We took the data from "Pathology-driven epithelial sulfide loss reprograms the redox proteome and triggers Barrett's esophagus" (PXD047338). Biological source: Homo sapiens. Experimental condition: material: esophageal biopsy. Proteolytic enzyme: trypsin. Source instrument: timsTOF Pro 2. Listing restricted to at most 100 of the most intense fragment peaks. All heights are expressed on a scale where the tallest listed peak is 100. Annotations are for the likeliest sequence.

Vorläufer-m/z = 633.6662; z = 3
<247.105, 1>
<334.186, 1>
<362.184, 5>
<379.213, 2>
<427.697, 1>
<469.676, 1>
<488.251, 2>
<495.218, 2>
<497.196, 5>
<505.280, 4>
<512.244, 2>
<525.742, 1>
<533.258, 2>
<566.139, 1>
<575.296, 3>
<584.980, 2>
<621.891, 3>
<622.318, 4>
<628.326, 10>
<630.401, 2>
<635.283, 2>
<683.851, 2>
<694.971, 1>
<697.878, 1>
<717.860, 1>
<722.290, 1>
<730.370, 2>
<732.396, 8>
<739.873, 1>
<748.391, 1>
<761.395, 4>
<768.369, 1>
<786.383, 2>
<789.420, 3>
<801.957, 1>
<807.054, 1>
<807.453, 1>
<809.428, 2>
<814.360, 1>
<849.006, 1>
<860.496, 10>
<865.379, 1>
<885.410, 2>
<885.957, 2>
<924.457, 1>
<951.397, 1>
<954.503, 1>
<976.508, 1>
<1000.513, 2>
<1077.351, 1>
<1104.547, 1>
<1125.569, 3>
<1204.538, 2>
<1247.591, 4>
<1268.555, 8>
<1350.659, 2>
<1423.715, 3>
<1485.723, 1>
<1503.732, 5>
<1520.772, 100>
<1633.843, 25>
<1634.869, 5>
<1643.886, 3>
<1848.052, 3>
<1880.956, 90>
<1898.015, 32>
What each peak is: 362.184 b3-NH3, 379.213 b3, 488.251 y5-NH3, 505.280 y5, 575.296 b9-H2O++, 622.318 y11-NH3++, 732.396 y7, 739.873 b12-NH3++, 748.391 b12++, 768.369 b13-NH3++, 860.496 y8, 885.957 y15++, 924.457 b7, 1104.547 y10, 1423.715 y12, 1503.732 y13-NH3, 1520.772 y13, 1633.843 y14
Ranking:
  QHIPYREDKNLTGTAR - 0.99
PTMs: none
Backbone bonds with an ion: 10 of 15
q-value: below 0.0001
Protein match: Casein kinase I isoform alpha (CSNK1A1, P48729)
Location: 171-186
Order not shown by the fragments: Y5-R6, N10-L11, G13-R16